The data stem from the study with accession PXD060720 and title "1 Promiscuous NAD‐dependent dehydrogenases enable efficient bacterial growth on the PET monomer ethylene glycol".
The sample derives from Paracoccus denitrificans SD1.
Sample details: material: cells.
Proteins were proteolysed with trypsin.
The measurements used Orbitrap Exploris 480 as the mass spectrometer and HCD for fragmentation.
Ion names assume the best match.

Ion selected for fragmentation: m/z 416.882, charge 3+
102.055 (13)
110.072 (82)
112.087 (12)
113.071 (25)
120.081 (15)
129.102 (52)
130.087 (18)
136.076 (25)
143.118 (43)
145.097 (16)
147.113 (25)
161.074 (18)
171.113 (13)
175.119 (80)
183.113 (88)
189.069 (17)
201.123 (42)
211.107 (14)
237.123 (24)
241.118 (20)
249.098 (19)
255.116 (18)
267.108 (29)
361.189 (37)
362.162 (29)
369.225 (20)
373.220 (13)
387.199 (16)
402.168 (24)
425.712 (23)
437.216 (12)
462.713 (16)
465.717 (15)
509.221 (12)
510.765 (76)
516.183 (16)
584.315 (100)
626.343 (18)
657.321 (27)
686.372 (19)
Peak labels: 102.055 = a(1); 110.072 = H immonium; 112.087 = R-NH3 immonium; 143.118 = internal GI-CO; 171.113 = internal GI; 175.119 = y(1); 201.123 = a(2); 211.107 = b(2)-H2O; 249.098 = internal EH-H2O; 267.108 = internal EH; 361.189 = y(6)(2+); 373.220 = y(3); 425.712 = y(7)(2+); 437.216 = internal GIEH; 510.765 = y(9)(2+); 584.315 = y(5)
First choice: EVGIEHPNPTR
Match confidence: very high, 99%
Could also be: none found
Formula: C53H85N17O18
Backbone bonds with an ion: 6 of 10
Precursor neutral mass: 1247.624 Da